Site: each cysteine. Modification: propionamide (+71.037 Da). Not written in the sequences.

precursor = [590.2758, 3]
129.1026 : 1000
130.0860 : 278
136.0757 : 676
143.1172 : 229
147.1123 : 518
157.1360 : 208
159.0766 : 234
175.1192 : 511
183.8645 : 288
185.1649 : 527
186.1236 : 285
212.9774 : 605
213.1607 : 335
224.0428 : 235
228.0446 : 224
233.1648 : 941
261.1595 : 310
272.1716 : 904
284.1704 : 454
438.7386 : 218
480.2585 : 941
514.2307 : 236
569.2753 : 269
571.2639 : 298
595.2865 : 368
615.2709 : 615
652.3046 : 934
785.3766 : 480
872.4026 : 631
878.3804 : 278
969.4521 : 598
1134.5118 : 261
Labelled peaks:
147.1123 → y1 +K
284.1704 → y2 +H
514.2307 → y4 +DD
615.2709 → y5 +T
785.3766 → y7 +GI
872.4026 → y8 +S
1134.5118 → y10 +DF
261.1595 → b2 +IF
129.1026 → y1-H2O
130.0860 → y1-NH3
233.1648 → a2
Matches:
1. IFTSDADFSGITDDHK, probability 90%
Modifications: none
Precursor error: +5.9 ppm
Explained intensity: 38%
Cleavages seen: 8 of 15
Neutral mass: 1767.806 Da

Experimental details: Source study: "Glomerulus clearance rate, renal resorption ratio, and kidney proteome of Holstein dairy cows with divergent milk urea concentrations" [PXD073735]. The sample was prepared from Bos taurus. Recorded for this sample: strain: German Holstein; material: kidney cortex and medulla; medium: total mixed ration, 15% crude protein. The protease used was trypsin. These spectra were measured on Q Exactive HF.